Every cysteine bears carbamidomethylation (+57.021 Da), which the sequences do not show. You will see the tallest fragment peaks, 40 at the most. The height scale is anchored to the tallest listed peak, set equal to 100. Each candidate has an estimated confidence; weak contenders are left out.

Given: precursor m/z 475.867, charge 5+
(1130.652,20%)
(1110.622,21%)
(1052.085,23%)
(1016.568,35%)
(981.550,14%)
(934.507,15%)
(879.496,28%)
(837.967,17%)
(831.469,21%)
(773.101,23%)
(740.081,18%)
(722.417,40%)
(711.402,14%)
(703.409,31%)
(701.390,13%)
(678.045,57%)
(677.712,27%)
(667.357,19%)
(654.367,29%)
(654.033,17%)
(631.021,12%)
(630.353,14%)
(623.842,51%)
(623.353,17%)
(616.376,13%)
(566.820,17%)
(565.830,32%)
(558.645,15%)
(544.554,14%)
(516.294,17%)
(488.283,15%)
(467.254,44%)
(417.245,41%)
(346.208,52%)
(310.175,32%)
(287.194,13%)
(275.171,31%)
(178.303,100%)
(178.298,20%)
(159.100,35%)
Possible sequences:
1. SIGAAAKSQVISNAKNTVQGFKR - 0.99
Modified residues: none
Formula: C102H175N33O32
Calculated monoisotopic mass: 2374.3081 Da
Share of listed intensity explained: 69%
Bond coverage: 14 of 22
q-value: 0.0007
Protein: Heat shock 70 kDa protein 4 (HSPA4, P34932)
Protein positions: 47-69
Organism: Homo sapiens
Observed mass: 2374.299 Da
Residues whose order the peaks leave open: S1-G3, V10-I11, A14-K15, N16-V18, Q19-F21
Fragment assignments: {"z1": 159.10, "c3": 275.17, "z2": 287.19, "z5^2+": 310.18, "c4": 346.21, "c5": 417.25, "z8^2+": 467.25, "c6": 488.28, "z15^3+": 558.65, "c12^2+": 565.83, "z10^2+": 566.82, "c7": 616.38, "z11^2+": 623.84, "z17^3+": 630.35, "z18^3+": 654.03, "z18^3+ isotope": 654.37, "z12^2+": 667.36, "z19^3+": 677.71, "z19^3+ isotope": 678.05, "z20^3+": 701.39, "c8": 703.41, "c15^2+": 722.42, "c22^3+": 740.08, "c9": 831.47, "c18^2+": 879.50, "z8+H": 934.51, "c12": 1130.65}

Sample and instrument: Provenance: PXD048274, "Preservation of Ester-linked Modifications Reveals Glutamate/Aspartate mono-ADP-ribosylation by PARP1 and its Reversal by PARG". The sample comes from Homo sapiens. Sample details: strain: U2OS; material: cells; genotype: HPF1 knockout; treatment: hydrogen peroxide; dose: 2 mM; time: 10 min; extract: whole cell lysate, mono-ADP-ribose peptide enrichment. The protein sample was treated with trypsin for digestion. MS2 spectra: ETD, acquired on Orbitrap Fusion Lumos.